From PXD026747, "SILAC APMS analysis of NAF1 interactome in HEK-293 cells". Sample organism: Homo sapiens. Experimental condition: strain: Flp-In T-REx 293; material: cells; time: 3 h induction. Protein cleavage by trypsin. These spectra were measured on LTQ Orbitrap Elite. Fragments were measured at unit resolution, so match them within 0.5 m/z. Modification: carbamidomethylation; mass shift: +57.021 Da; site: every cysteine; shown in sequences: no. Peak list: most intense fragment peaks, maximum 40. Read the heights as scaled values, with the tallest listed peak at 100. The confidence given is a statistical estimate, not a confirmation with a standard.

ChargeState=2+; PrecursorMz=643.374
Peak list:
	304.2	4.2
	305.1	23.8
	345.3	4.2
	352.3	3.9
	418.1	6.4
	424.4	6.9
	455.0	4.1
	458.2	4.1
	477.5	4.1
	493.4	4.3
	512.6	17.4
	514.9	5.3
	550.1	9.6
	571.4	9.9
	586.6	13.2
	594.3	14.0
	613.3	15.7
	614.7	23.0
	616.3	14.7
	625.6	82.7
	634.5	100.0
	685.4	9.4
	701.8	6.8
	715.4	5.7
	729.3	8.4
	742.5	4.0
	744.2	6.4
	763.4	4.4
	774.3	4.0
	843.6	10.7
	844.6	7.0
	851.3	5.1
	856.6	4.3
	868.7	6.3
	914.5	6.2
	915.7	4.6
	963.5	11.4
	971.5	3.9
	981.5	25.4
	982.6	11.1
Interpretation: GSLGQGTAPVLPGK(+4.03)
Certainty: 99%
Next best: -
Modified residues: a SILAC label on K14
Elemental formula: C56H92[2H]4N16O18
Calculated monoisotopic mass: 1284.7340 Da
Cleavages seen: 7 of 13
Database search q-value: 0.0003
Residues the ladder does not order: G1-S2, G6-T7, A8-V10, P12-K14
What each peak is: 305.1: y3; 418.1: y4; 685.4: y7; 843.6: y9; 971.5: y10; 514.9: y11^2; 571.4: y12^2; 981.5: b11; 851.3: b10-NH3; 963.5: b11-H2O; 614.7: y6 or y13^2; 634.5: parent-H2O^2; 844.6: y9 isotope; 982.6: b11 isotope